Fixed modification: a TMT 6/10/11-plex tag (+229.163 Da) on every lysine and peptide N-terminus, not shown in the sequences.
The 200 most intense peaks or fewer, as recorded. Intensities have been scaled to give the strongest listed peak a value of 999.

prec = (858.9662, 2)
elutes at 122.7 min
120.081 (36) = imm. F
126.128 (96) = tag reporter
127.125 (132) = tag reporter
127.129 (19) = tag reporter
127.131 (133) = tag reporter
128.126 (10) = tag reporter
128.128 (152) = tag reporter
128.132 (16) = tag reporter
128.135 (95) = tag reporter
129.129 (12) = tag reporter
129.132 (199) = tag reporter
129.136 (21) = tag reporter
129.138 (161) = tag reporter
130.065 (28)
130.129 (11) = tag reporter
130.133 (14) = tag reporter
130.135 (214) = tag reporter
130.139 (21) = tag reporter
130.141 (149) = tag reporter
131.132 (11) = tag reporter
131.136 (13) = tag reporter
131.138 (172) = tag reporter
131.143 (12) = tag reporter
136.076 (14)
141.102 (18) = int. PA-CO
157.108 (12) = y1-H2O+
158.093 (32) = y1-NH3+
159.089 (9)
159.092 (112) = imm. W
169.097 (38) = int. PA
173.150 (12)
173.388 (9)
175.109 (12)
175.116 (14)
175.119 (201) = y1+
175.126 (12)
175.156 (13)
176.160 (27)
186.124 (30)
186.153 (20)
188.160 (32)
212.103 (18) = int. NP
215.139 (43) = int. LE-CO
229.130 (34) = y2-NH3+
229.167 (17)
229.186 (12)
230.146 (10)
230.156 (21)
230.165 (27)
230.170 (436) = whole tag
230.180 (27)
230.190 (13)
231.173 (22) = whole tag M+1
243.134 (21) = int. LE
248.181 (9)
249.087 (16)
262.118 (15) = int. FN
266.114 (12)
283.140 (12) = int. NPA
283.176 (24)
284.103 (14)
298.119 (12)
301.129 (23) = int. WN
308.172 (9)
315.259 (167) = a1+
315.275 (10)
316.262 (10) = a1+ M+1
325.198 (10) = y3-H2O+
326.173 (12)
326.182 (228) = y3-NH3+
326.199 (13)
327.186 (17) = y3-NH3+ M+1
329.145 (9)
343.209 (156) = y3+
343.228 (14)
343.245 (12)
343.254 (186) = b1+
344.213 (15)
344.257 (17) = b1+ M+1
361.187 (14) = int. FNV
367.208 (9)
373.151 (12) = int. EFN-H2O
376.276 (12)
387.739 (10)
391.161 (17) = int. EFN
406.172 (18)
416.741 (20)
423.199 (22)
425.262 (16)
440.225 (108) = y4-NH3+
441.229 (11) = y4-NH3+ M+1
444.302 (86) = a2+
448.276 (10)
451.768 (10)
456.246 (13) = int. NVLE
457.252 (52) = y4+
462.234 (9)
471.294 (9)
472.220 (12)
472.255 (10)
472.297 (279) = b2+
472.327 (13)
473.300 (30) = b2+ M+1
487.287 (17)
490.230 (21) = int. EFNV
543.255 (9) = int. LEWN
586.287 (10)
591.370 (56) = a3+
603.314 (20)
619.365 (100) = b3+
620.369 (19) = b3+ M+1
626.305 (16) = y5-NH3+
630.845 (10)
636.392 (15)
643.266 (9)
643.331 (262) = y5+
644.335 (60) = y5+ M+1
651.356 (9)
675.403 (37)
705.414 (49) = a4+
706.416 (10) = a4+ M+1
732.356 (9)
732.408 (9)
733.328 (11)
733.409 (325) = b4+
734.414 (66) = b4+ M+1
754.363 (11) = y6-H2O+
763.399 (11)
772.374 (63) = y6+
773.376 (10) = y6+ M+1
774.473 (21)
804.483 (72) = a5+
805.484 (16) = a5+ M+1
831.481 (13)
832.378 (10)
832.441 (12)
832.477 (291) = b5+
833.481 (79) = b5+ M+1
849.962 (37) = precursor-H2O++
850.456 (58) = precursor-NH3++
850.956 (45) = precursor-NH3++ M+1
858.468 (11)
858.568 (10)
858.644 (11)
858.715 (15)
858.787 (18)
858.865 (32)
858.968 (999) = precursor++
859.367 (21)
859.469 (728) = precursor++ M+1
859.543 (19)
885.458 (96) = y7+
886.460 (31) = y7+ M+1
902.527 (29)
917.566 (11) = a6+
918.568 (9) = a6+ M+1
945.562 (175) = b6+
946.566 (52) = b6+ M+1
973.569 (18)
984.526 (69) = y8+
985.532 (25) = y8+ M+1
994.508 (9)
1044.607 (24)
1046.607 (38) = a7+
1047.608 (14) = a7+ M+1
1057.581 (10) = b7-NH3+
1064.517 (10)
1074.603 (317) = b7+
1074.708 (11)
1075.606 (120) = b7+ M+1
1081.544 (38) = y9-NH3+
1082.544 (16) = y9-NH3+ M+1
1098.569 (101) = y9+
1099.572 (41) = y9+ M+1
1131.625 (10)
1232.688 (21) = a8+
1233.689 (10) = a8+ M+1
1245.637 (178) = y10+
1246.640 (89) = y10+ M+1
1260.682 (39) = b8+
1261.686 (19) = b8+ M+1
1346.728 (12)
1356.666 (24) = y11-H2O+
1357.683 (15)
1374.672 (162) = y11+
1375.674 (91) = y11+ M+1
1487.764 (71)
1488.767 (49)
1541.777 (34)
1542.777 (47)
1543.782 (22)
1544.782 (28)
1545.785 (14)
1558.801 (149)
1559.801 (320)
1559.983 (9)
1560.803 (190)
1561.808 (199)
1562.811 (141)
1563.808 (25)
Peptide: LEFNVLEWNPAR - confident
Modifications: only the fixed ones
Calculated mass: 1715.9198 Da
Precursor mass error: -1.1 ppm
Explained intensity: 79%
Bonds covered: 10 of 11
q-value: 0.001
Taxon: Drosophila melanogaster
Precursor neutral mass: 1715.918 Da

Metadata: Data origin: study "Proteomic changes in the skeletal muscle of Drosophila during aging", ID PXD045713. The sample is from Drosophila melanogaster. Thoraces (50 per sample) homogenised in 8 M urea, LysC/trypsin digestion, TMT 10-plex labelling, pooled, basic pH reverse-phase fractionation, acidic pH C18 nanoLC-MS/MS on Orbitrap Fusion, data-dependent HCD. Recorded for this sample: run type: fraction series; strain: w1118; material: thorax (skeletal muscle), male; mixed conditions: age 1 week and 8 weeks; fraction: 3. Proteolytic enzyme: trypsin. These are HCD spectra acquired on Orbitrap Fusion.